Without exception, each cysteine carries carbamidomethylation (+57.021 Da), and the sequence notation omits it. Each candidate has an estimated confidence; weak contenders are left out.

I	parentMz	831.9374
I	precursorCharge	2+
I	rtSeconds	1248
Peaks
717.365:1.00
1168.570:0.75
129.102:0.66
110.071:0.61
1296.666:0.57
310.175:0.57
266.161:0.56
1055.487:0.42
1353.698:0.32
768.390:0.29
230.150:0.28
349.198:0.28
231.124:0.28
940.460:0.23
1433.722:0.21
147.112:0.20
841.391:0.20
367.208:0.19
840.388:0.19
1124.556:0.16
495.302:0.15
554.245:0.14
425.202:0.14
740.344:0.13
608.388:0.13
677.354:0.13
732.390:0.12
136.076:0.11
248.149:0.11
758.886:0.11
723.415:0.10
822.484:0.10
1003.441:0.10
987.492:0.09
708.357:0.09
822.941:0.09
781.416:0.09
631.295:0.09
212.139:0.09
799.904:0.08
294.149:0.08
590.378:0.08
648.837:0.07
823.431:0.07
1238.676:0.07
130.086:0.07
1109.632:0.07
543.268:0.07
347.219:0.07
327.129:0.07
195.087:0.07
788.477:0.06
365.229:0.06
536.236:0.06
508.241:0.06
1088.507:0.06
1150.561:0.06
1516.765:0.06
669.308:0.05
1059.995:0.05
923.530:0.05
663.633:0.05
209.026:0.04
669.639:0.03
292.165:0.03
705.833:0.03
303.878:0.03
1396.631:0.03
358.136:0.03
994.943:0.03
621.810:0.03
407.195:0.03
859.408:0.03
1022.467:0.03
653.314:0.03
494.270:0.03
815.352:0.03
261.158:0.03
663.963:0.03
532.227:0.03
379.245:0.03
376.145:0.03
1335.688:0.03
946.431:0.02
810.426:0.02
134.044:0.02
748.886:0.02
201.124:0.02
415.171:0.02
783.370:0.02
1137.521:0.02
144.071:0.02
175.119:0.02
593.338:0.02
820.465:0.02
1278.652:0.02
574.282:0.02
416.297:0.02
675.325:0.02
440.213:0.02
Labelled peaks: 147.112 is y1; 310.175 is y2; 425.202 is y3; 554.245 is y4; 653.314 is y5; 740.344 is y6; 841.391 is y7; 940.460 is y8; 1055.487 is y9; 1168.570 is y10; 1296.666 is y11; 648.837 is y11++; 1433.722 is y12; 717.365 is y12++; 781.416 is y13++; 230.150 is b2; 367.208 is b3; 495.302 is b4; 608.388 is b5; 723.415 is b6; 822.484 is b7; 923.530 is b8; 1109.632 is b10; 1238.676 is b11; 1353.698 is b12; 677.354 is b12++; 1516.765 is b13; 758.886 is b13++; 129.102 is y1-H2O; 130.086 is y1-NH3; 292.165 is y2-H2O; 407.195 is y3-H2O; 536.236 is y4-H2O; 1150.561 is y10-H2O; 1278.652 is y11-H2O; 708.357 is y12-H2O++; 212.139 is b2-H2O; 349.198 is b3-H2O; 590.378 is b5-H2O; 1335.688 is b12-H2O; 823.431 is parent-NH3++; 201.124 is internal VT; 266.161 is internal KH; 379.245 is internal HKL; 494.270 is internal HKLD; 110.071 is imm(H); 136.076 is imm(Y)
Best match: TKHKLDVTSVEDYK
Match probability: 0.99
Modifications: none
Elemental formula: C73H119N19O25
Calculated mass: 1661.8625 Da
Backbone bonds with an ion: 13 of 13
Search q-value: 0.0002
Species: Homo sapiens

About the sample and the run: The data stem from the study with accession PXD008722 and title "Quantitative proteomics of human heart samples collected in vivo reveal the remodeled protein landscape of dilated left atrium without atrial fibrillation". The sample is from Homo sapiens. Sample conditions: material: right atrium biopsy; clinical group: mitral valve regurgitation; fraction: 3. Protein cleavage by trypsin. MS2 spectra: HCD, acquired on Q Exactive.